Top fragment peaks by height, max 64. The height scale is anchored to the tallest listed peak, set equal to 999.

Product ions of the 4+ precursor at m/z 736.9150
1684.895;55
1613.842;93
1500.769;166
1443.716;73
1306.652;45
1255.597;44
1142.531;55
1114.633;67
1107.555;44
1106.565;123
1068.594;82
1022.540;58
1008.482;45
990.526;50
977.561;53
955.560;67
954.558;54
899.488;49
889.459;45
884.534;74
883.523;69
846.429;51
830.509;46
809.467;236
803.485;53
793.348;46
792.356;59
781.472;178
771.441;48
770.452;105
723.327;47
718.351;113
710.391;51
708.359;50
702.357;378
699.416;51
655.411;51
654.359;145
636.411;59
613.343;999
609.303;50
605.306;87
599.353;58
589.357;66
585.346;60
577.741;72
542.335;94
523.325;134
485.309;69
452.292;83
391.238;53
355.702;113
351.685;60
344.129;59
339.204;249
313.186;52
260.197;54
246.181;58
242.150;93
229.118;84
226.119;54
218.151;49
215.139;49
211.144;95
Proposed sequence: TRLGANPVPLQLAIGAEEHFTGVVDLVK (0.90)
Chemical formula: C133H218N36O39
Precursor error: +4.3 ppm
Intensity explained: 49%
Bond coverage: 11 of 27
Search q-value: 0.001
Labelled peaks: int(LGA) 242.150; y2 246.181; int(QLA) 313.186; int(PLQ) 339.204; b7²⁺ 355.702; int(PLQLA) 523.325; a6 585.346; b6 613.343; int(PLQLAI) 636.411; y6-NH3 655.411; b7 710.391; a8 781.472; b8 809.467; y8 830.509; y17²⁺ 899.488; y9 977.561; y20²⁺ 1068.594; y10 1114.633; y14 1500.769; y15 1613.842; y16 1684.895

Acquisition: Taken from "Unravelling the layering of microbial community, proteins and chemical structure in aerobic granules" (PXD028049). Digestion enzyme: trypsin. MS instrument: Q Exactive HF.